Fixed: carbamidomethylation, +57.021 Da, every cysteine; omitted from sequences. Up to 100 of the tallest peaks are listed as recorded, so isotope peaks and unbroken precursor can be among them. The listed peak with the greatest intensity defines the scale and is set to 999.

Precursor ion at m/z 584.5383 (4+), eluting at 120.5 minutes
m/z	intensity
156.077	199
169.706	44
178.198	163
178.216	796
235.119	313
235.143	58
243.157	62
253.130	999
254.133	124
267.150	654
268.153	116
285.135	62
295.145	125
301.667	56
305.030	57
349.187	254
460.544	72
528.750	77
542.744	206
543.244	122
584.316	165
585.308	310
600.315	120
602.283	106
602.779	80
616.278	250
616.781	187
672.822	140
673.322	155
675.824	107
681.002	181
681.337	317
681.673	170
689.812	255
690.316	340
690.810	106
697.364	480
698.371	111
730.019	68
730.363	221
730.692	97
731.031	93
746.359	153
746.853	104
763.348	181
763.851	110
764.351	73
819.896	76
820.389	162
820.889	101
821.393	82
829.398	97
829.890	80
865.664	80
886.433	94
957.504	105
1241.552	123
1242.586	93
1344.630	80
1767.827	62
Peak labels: 600.315 [y5] | 697.364 [y6 +P] | 349.187 [y6^2] | 1241.552 [b11] | 698.371 [y6 M+1]
Candidates:
  LGSQQDQEEPEVQGLPDPGRR [60%]
Measured neutral mass: 2334.124 Da

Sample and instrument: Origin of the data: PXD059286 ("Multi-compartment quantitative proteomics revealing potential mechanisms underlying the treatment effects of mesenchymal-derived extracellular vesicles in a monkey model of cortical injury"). The origin of the sample is Macaca mulatta. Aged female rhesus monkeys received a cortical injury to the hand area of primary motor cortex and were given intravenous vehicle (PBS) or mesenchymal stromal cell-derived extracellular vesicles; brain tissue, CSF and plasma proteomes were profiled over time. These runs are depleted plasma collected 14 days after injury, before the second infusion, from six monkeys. Sample details: material: depleted plasma; health: cortical injury of primary motor cortex; time: 14 days after injury (before second infusion). Digestion enzyme: trypsin. Recorded with HCD fragmentation (instrument: Orbitrap Fusion Lumos).